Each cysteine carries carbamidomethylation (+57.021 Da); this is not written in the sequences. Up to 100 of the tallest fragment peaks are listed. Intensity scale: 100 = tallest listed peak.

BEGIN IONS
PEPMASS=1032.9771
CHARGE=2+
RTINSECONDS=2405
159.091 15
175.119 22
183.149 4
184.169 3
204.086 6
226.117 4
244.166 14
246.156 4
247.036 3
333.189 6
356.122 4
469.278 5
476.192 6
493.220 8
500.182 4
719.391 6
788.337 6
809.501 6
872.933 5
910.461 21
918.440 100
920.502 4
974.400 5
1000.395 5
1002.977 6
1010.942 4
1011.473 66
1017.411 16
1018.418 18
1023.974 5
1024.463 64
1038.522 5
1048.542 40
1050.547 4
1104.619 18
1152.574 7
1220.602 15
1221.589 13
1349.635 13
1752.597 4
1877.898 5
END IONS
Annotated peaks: {"159.091": "W immonium", "175.119": "y1", "246.156": "y2", "333.189": "y3", "356.122": "b4-H2O", "476.192": "y4-NH3", "493.220": "y4", "719.391": "y6", "918.440": "y16²⁺", "1017.411": "b9", "1018.418": "b9+i", "1023.974": "parent-H2O²⁺", "1024.463": "parent-NH3²⁺", "1048.542": "y9", "1220.602": "y11", "1349.635": "y12"}
Best candidate: (+43.01)-ADGSWREGDEVTLICSAR
Assignment confidence: 99%
Mods: carbamylation on the N-terminus | Elemental formula: C84H133N27O32S | Calculated monoisotopic mass: 2063.9331 Da | Explained intensity: 60% | Backbone bonds with an ion: 9 of 17 | From protein: Basal cell adhesion molecule (BCAM, P50895) | Organism: Homo sapiens | Observed mass: 2063.940 Da

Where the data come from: The origin of the sample is Homo sapiens. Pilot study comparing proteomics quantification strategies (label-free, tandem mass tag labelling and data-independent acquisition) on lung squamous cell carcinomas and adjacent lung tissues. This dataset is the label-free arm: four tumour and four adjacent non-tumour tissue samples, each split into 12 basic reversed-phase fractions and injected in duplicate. Conditions of this sample: material: lung tissue; clinical group: adjacent non-tumor lung; method: label-free LC-MS/MS, Q Exactive, basic reversed-phase fractionation; fraction: bRPLC fraction 08. Peptides were produced with trypsin as the protease. Fragmentation type: HCD.